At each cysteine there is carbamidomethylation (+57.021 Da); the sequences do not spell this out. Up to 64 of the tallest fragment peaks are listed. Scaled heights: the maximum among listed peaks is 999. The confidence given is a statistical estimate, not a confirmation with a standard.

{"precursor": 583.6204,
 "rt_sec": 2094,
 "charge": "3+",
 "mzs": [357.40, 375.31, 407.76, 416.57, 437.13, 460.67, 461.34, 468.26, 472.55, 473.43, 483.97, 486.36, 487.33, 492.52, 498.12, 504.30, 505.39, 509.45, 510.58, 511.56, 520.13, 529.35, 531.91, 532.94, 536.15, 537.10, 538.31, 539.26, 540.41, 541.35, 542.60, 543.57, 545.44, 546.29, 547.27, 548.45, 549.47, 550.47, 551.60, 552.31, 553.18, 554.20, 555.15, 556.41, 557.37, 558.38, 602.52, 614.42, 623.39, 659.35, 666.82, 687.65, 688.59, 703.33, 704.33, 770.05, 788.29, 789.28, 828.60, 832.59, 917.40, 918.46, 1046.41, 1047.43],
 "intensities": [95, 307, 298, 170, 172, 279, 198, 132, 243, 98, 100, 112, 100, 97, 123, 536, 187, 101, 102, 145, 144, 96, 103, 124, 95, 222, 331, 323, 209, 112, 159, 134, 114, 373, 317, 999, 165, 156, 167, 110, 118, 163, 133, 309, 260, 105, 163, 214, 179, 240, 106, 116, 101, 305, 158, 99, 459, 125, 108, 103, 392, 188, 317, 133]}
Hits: {"RMEEIEEEKAELSR": "confident, 99%"}
Chemical formula: C71H121N21O28S
Calculated monoisotopic mass: 1747.8411 Da
Precursor error: -1.0 ppm
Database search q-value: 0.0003
Protein match: Flagellar attachment zone protein 1 conserved domain-containing protein (TCDM_00046, V5BXV4)
Residues: 175-188
Taxon: Trypanosoma cruzi
Residues whose order the peaks leave open: R1-E3, K9-A10, L12-R14
Interpreted peaks: 375.31 is y3 | 504.30 is y4 | 505.39 is y4 iso1 | 546.29 is b4 | 602.52 is y10²⁺ | 623.39 is b10²⁺ | 659.35 is b5 | 666.82 is y11²⁺ | 703.33 is y6 | 704.33 is y6 iso1 | 788.29 is b6 or b13²⁺ | 917.40 is b7 | 918.46 is b7 iso1 | 1046.41 is b8 | 1047.43 is b8 iso1

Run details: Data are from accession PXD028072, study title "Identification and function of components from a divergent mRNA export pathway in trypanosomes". The biological material was derived from Trypanosoma cruzi Dm28c. Recorded for this sample: strain: Dm28c; genotype: wild type. The protein sample was treated with trypsin for digestion. The experiment used LTQ Orbitrap XL ETD as its mass spectrometer. Expect fragment mass errors of up to 0.5 m/z.